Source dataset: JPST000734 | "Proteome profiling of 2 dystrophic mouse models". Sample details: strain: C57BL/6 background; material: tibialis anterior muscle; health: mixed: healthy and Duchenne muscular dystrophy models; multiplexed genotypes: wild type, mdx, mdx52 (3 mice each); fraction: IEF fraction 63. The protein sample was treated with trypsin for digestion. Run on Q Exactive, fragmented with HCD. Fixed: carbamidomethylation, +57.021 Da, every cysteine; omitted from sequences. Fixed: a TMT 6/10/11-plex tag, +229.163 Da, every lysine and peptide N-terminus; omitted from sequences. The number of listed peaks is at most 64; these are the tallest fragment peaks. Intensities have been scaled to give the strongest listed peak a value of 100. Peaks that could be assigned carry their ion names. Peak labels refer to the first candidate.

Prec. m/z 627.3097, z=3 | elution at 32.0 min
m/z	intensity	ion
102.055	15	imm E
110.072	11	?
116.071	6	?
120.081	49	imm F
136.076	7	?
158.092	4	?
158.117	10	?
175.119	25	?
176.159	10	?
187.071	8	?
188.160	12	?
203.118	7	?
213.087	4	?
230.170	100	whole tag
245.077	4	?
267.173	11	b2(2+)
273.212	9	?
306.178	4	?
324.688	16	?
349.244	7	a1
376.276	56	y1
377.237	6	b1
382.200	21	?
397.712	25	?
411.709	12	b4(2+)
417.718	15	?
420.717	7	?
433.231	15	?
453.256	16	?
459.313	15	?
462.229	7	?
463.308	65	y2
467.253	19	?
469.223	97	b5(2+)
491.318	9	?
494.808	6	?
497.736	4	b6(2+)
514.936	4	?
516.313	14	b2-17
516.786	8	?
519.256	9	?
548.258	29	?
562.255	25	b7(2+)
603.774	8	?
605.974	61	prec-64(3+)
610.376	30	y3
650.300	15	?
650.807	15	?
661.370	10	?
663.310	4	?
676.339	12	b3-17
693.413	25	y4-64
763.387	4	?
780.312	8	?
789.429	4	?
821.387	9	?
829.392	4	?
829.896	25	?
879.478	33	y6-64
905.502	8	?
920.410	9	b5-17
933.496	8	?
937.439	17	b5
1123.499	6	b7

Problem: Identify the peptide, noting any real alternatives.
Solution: {"FRCEDGEM[Oxidation]FSK": "firm"}